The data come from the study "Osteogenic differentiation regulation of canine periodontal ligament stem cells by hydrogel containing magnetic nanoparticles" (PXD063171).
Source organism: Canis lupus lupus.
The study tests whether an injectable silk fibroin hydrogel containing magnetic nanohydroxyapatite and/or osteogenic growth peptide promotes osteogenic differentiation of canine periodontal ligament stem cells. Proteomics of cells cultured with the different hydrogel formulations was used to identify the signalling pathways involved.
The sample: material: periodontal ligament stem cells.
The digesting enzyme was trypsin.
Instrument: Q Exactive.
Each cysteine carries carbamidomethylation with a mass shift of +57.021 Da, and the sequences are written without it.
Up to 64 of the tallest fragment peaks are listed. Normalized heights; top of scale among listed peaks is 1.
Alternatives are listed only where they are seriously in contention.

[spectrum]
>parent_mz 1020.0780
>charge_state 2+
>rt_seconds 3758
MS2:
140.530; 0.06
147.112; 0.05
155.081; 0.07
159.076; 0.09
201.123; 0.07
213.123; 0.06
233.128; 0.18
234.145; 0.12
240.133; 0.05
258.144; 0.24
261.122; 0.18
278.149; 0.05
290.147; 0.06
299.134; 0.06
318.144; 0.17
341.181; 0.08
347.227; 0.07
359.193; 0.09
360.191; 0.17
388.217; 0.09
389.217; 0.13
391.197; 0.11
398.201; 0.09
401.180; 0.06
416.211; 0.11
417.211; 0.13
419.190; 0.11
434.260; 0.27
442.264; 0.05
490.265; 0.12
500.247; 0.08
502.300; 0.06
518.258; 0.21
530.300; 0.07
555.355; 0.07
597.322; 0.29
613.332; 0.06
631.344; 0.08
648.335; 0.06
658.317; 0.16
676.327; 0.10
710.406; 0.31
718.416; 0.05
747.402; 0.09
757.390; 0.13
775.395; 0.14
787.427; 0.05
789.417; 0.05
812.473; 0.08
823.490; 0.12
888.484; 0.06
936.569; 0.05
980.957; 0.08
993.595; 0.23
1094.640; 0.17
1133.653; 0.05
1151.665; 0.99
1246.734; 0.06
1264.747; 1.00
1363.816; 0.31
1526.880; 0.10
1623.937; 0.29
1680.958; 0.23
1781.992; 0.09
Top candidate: TGVTGPYVLGTGLILYSLSK (0.99)
Theoretical neutral mass: 2038.1350 Da | Precursor mass error: +3.1 ppm | Bonds covered: 18 of 19 | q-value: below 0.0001 | Observed mass: 2038.141 Da
Annotated peaks: 1264.75 -> y12, 1151.67 -> y11, 710.41 -> y6, 1363.82 -> y13, 597.32 -> y5, 1623.94 -> y15, 434.26 -> y4, 258.14 -> b3, 993.60 -> y9, 1680.96 -> y16, 233.13 -> int. PY-CO, 261.12 -> int. PY, 318.14 -> int. GPY, 1094.64 -> y10, 360.19 -> int. PYV, 658.32 -> b7-H2O, 775.40 -> b8, 757.39 -> b8-H2O, 417.21 -> int. GPYV, 823.49 -> y7, 234.15 -> y2, 416.21 -> b5, 419.19 -> int. TGPY, 1526.88 -> y14, 676.33 -> b7, 159.08 -> b2, 747.40 -> a8, 398.20 -> b5-H2O, 359.19 -> b4, 1781.99 -> y17, 388.22 -> a5, 631.34 -> int. PYVLGT, 812.47 -> y15²⁺, 341.18 -> b4-H2O, 530.30 -> int. PYVLG, 347.23 -> y3, 201.12 -> int. VT, 155.08 -> int. GP, 1246.73 -> y12-H2O, 888.48 -> b9, 648.34 -> a7, 936.57 -> y8, 240.13 -> b3-H2O, 147.11 -> y1, 1133.65 -> y11-H2O